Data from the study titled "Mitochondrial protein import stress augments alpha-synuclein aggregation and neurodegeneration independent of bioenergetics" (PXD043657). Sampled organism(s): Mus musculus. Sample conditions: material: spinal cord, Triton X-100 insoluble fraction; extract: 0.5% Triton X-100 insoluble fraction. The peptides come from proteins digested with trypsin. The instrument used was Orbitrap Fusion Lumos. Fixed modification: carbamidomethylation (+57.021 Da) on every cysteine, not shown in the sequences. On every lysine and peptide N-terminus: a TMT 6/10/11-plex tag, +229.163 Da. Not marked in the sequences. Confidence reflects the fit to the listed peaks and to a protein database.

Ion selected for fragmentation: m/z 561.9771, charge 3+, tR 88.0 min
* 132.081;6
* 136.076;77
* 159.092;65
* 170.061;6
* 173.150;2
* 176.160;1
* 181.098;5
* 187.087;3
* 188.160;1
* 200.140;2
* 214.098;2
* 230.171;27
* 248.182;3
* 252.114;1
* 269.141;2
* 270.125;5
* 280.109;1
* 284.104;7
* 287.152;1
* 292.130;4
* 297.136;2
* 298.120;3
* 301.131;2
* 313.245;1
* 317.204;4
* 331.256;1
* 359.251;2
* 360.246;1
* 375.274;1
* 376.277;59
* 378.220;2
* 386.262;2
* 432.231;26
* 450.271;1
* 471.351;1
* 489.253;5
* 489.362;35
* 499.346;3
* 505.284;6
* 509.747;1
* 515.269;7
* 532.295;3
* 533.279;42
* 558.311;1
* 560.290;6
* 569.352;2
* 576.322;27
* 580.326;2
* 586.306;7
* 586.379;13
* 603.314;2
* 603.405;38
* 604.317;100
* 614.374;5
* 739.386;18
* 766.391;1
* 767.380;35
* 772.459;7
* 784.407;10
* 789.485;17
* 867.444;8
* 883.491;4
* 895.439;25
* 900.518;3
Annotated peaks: 376.277: y1, 489.362: y2, 603.405: y3, 789.485: y4, 576.322: y7++, 317.204: b1, 432.231: b2, 533.279: b3, 604.317: b4, 767.380: b5, 895.439: b6, 359.251: y1-NH3, 471.351: y2-H2O, 586.379: y3-NH3, 772.459: y4-NH3, 900.518: y5-NH3, 532.295: y6-NH3++, 515.269: b3-H2O, 586.306: b4-H2O, 505.284: a3, 739.386: a5, 867.444: a6, 292.130: internal-YQ, 301.131: internal-WN, 136.076: Imm-Y, 159.092: Imm-W, 230.171: whole tag
Proposed sequence: SDTAYQWNLK (near certain)
Molecular formula: C71[13C]8H120N16[15N]2O22
Precursor mass error: +3.6 ppm
Cleavages seen: 9 of 9
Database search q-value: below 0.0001
Source protein: Oligodendrocyte-myelin glycoprotein (Omg, Q63912)
Residues: 117-126
Taxon: Mus musculus
Order taken from the database: none